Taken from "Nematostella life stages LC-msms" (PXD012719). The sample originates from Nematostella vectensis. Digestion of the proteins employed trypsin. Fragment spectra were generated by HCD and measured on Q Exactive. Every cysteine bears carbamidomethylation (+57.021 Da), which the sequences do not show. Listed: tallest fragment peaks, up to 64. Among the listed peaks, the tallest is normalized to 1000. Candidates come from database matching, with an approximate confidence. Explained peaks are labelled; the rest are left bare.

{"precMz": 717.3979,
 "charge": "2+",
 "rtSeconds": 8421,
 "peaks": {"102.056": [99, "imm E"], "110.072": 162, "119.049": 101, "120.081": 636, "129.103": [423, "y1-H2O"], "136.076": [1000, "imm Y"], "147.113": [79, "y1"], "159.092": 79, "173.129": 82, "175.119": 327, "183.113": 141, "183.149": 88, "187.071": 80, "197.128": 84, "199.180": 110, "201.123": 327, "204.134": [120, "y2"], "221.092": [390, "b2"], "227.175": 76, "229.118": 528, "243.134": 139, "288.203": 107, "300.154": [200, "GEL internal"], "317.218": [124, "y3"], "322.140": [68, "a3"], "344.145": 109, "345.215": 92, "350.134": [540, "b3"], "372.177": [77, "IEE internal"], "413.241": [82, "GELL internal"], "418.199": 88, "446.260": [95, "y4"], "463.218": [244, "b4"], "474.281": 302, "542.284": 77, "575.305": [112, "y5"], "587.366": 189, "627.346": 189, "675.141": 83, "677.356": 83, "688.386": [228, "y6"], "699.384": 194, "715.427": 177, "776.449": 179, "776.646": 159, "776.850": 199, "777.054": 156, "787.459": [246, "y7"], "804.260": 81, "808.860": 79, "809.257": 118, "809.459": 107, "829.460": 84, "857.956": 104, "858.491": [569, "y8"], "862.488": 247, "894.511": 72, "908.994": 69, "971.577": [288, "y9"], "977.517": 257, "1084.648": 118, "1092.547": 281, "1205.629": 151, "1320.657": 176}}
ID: YGELLAVIEELGK
Confidence: 99%
Modifications: none
Formula: C66H108N14O21
Calculated mass: 1432.7813 Da
Cleavages seen: 11 of 12
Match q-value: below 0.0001
Species: Nematostella vectensis
Precursor neutral mass: 1432.781 Da